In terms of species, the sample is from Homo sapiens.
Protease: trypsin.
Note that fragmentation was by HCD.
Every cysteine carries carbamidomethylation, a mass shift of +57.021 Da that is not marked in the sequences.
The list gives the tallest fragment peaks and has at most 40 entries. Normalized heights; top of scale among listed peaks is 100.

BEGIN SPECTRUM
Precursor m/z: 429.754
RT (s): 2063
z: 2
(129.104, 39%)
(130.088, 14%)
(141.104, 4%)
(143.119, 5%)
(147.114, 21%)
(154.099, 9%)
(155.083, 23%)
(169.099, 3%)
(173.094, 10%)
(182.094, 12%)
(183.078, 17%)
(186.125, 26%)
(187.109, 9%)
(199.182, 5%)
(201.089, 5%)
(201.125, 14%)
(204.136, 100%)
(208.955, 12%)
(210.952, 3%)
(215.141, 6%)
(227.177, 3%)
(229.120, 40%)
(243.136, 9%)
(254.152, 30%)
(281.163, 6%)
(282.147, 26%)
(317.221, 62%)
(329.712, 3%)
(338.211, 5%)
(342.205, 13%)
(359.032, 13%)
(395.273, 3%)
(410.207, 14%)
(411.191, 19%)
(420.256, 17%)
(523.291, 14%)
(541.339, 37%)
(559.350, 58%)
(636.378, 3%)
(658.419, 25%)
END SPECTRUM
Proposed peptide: Q[Deamidated]AVELLGK
Confidence: 90%
Could also be: QAVELLGK at M+1 [10%]
A deamidated peptide is hard to tell from a heavier isotope of the unmodified one.
PTMs: deamidation on Q1
Molecular formula: C38H67N9O13
Bond coverage: 5 of 7
Protein: Gamma-soluble NSF attachment protein (NAPG, Q99747)
Location: 152-159
Species: Homo sapiens
Precursor neutral mass: 857.493 Da
Fragment ions under the best match: 129.10 y1-H2O, 130.09 y1-NH3, 147.11 y1, 173.09 a2, 183.08 b2-H2O, 186.13 y2-H2O, 187.11 y2-NH3, 199.18 int. LL-CO, 201.09 b2, 201.13 int. VE-CO, 204.14 y2, 215.14 int. EL-CO, 227.18 int. LL, 229.12 int. VE, 243.14 int. EL, 282.15 b3-H2O, 317.22 y3, 329.71 y6^2, 342.21 int. VEL, 411.19 b4-H2O, 541.34 y5-H2O, 559.35 y5, 658.42 y6